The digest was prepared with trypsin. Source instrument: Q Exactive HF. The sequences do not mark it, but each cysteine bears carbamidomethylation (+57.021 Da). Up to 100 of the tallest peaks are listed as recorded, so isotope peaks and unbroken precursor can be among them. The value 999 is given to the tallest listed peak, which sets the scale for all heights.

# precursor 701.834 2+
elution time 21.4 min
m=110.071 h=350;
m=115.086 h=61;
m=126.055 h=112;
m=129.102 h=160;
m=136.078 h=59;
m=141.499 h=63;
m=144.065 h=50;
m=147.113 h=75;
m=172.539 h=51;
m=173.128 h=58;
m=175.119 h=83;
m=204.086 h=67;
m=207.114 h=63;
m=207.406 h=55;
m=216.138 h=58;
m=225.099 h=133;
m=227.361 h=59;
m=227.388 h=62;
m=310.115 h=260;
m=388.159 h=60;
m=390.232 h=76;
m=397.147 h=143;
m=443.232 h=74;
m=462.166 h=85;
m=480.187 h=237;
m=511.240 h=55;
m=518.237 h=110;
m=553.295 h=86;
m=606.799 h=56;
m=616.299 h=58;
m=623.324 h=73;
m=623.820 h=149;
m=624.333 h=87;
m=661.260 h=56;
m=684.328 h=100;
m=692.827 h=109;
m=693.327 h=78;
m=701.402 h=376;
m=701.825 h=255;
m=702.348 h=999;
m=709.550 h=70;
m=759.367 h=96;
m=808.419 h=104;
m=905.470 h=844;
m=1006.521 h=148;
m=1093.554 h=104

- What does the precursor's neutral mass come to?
  Taking the proton mass 1.00728 off the m/z and then multiplying by 2 gives 1401.653 Da.

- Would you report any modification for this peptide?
  Nope.

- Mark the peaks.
  147.113 -> y1 +K, 390.232 -> y4 +GSV, 553.295 -> y5 +Y, 624.333 -> y6 +A, 808.419 -> y8 +PS, 905.470 -> y9 +P, 1006.521 -> y10 +T, 1093.554 -> y11 +S, 310.115 -> b3 +GDH, 397.147 -> b4 +S, 129.102 -> y1-H2O, 606.799 -> y12-H2O^2+, 480.187 -> b5-H2O, 692.827 -> parent-H2O^2+, 225.099 -> internal HS, 110.071 -> H immonium, 136.078 -> Y immonium, 693.327 -> parent-H2O^2+ isotope

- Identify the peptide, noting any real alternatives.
  1. GDHSTPPSAYGSVK	99%

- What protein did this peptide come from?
  Annexin A2 (ANXA2, P07355), residues 15 to 28 (not unique: other genes encoding it, 1).

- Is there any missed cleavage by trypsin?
  Zero missed sites.

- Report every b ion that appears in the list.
  b3 and b4.